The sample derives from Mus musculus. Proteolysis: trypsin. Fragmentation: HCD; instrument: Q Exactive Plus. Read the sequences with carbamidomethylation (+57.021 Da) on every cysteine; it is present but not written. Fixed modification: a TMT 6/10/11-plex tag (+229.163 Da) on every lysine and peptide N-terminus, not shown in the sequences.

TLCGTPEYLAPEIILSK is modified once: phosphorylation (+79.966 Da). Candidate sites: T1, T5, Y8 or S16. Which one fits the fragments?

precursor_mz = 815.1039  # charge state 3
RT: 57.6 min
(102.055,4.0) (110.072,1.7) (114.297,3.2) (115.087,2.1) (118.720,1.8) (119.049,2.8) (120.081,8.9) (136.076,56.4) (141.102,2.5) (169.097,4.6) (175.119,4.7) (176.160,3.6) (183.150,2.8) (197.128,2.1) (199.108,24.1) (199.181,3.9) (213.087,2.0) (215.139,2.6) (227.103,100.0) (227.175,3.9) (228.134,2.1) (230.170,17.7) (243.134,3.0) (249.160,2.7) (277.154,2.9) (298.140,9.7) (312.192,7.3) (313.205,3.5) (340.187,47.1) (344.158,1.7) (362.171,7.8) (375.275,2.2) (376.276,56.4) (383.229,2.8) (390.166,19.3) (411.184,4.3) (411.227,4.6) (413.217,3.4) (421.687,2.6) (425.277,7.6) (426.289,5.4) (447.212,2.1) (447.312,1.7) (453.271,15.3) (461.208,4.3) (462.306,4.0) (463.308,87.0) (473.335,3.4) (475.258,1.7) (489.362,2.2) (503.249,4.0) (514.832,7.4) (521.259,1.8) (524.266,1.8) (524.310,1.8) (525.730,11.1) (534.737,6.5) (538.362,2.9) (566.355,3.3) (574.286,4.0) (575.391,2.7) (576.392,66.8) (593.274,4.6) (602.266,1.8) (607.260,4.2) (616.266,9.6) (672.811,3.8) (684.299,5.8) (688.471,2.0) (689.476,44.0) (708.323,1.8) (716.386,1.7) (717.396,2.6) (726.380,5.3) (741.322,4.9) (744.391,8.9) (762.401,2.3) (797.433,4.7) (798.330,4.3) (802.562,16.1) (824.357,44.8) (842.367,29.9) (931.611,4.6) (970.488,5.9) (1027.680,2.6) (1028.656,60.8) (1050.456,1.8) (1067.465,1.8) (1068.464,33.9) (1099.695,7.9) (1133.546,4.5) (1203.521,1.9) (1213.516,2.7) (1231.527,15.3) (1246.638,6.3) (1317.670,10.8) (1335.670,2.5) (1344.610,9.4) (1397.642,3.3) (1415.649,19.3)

For b1 at 411.184, b3 at 684.299 and b4 at 741.322, T1 gives a match and placement on T5 gives none. Judged by b3 at 684.299, b5 at 842.367 and b7 at 1068.464, the fit is to T1 and not to Y8. y2 at 463.308, y3 at 576.392 and y7 at 1028.656 can be matched with the modification on T1, but not with it on S16. The peptide is T[Phospho]LCGTPEYLAPEIILSK; the site is T1.

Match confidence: 0.99
Matched peaks: 376.276 is y1, 463.308 is y2, 576.392 is y3, 689.476 is y4, 802.562 is y5, 931.611 is y6, 1028.656 is y7, 514.832 is y7++, 1099.695 is y8, 411.184 is b1, 524.266 is b2, 684.299 is b3, 741.322 is b4, 842.367 is b5, 1068.464 is b7, 1231.527 is b8, 1344.610 is b9, 1415.649 is b10, 426.289 is b2-H3PO4, 744.391 is b5-H3PO4, 824.357 is b5-H2O, 970.488 is b7-H3PO4, 1050.456 is b7-H2O, 1133.546 is b8-H3PO4, 1213.516 is b8-H2O, 1246.638 is b9-H3PO4, 1317.670 is b10-H3PO4, 1397.642 is b10-H2O, 141.102 is internal AP-CO, 169.097 is internal AP, 199.108 is internal TP, 199.181 is internal II-CO, 215.139 is internal EI-CO, 227.103 is internal PE, 227.175 is internal II, 243.134 is internal EI, 249.160 is internal YL-CO, 277.154 is internal YL, 298.140 is internal APE, 340.187 is internal PEI, 390.166 is internal PEY, 411.227 is internal LAPE, 453.271 is internal PEII, 503.249 is internal PEYL, 566.355 is internal PEIIL, 574.286 is internal PEYLA, 102.055 is imm. E, 136.076 is imm. Y, 230.170 is tag ion